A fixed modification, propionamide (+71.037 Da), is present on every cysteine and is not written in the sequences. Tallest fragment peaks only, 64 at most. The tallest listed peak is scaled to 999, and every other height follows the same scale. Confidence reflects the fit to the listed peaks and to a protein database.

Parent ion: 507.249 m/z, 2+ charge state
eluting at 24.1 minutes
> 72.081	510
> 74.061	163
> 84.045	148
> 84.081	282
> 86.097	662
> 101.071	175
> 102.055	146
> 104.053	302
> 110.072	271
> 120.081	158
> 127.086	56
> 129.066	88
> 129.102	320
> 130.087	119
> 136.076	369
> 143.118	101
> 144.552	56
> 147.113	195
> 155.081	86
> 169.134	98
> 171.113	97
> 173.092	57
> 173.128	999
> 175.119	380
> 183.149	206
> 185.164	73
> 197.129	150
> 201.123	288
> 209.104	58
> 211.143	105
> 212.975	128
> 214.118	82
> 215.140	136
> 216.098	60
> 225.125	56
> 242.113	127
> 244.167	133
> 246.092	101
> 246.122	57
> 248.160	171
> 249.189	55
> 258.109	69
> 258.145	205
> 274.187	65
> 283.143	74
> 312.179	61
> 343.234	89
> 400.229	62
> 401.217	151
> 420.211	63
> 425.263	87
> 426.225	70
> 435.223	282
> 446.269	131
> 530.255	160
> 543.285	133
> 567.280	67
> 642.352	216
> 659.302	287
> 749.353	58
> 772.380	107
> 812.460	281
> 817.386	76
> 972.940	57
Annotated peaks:
y1 175.119
y3 401.217
y4 530.255
y5 659.302
y6 772.380
y7 2+ 435.223
b3 242.113
y7-H2O 2+ 426.225
a3 214.118
imm(E-H2O) 84.045
imm(L/I) 86.097
imm(E) 102.055
Peptide call: SGPLEEPER (prob. 0.99)
Molecular formula: C42H68N12O17
From protein: Coiled-coil domain containing 9 (CCDC9, F6QX85)
Protein's organism: Bos taurus
Neutral mass: 1012.483 Da
Residues the ladder does not order: S1-G2, P7-E8

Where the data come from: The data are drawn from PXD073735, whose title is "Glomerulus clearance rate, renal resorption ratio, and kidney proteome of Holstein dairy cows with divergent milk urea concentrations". Sample: Bos taurus. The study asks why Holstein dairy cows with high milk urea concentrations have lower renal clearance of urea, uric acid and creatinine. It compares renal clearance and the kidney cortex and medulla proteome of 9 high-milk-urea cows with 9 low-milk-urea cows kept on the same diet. Experimental condition: strain: German Holstein; material: kidney cortex and medulla; medium: total mixed ration, 15% crude protein. The protein sample was treated with trypsin for digestion. For these measurements the instrument was Q Exactive HF.